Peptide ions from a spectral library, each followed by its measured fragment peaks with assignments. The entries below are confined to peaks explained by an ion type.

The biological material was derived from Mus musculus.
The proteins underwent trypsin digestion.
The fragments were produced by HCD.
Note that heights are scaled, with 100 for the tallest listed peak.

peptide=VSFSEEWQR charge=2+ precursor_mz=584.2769
120.081[66] <immonium F>
159.113[29] <a2>
175.119[15] <y1>
489.257[23] <y3>
618.304[24] <y4>
747.348[28] <y5>
834.374[100] <y6>
981.443[56] <y7>
982.452[61] <y7 M+1>
1068.474[61] <y8>
Reliability: 99%

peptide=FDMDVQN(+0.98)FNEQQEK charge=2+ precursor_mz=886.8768
120.081[65] <immonium F>
129.102[13] <y1-H2O>
130.085[9] <y1-NH3>
147.113[16] <y1>
235.108[33] <a2>
247.074[33] <internal DM>
263.103[77] <b2>
276.156[15] <y2>
362.102[42] <internal DMD>
387.190[14] <y3-NH3>
404.215[18] <y3>
461.171[20] <internal DMDV>
509.170[89] <b4>
515.247[24] <y4-NH3>
532.271[24] <y4>
643.307[15] <y5-H2O>
661.318[28] <y5>
775.353[49] <y6>
922.424[61] <y7>
1020.426[13] <y8-NH3>
1037.451[100] <y8>
1147.503[17] <y9-H2O>
1148.485[70] <y9-NH3>
1165.521[42] <y9>
1264.585[25] <y10>
1379.611[18] <y11>
Reliability: 98%